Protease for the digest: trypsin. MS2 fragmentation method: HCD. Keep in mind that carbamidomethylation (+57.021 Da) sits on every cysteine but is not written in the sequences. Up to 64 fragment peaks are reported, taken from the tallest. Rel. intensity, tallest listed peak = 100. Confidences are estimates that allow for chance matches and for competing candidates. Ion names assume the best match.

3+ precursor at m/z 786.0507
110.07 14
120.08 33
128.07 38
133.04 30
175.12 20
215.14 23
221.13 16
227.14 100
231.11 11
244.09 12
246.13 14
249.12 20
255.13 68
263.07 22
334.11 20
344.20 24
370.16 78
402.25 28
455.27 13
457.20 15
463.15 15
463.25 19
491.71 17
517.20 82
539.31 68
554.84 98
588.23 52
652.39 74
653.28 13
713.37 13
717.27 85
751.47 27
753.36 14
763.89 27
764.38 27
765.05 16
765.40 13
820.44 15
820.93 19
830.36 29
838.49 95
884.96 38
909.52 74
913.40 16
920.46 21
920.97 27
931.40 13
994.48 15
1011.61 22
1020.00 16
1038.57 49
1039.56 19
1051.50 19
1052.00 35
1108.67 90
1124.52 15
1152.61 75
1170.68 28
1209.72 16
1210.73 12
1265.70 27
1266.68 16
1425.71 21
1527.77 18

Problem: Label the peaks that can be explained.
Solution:
838.49  y7
717.27  b6
517.20  b4
1152.61  y10
909.52  y8
652.39  y5
539.31  y4
588.23  b5
1038.57  y9
884.96  y15^2
133.04  immonium C(cam)
830.36  b7
402.25  y3
1265.70  y11
763.89  y13^2
920.97  y16^2+i
215.14  LT internal
920.46  y16^2
1425.71  y12
175.12  y1
913.40  b8-H2O
820.44  y14^2
110.07  immonium H
931.40  b8
713.37  y12^2
455.27  y8^2
244.09  NE internal

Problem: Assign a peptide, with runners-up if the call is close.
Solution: [+42.0106]-VEDMAELTCLNEASVLHNLR, confident, 99%

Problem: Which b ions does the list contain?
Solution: b4, b5, b6, b7 and b8.

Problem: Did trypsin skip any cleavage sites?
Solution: Zero.